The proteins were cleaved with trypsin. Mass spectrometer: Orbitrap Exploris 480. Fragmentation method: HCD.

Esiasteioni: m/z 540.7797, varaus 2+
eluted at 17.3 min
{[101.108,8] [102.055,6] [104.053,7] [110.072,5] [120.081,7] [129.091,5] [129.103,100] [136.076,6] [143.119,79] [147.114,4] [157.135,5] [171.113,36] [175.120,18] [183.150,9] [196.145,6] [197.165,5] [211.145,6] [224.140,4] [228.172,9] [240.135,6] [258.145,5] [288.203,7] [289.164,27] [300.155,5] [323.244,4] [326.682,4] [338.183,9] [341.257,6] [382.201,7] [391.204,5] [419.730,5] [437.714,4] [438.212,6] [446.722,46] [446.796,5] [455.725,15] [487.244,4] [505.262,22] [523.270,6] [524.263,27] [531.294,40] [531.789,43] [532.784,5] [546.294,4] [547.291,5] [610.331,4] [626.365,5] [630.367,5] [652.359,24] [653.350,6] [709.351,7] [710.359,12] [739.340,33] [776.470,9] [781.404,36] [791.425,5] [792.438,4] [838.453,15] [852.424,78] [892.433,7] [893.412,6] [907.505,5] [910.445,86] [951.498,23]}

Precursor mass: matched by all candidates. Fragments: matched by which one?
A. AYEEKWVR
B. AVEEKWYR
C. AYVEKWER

Candidate B. Matched ions (b and y): 2 for A, 12 for B and 2 for C.

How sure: 99%
Peak labels: y1 (175.12) | y2 (338.18) | y3 (524.26) | y4 (652.36) | y4²⁺ (326.68) | y5 (781.40) | y5²⁺ (391.20) | y6 (910.45) | y6²⁺ (455.73) | y7²⁺ (505.26) | b2 (171.11) | b3 (300.16) | y5-H2O²⁺ (382.20) | y6-H2O (892.43) | y6-NH3 (893.41) | y6-H2O²⁺ (446.72) | a2 (143.12) | int. EK-H2O (240.14) | int. EK (258.15) | K immonium (101.11) | E immonium (102.06) | Y immonium (136.08)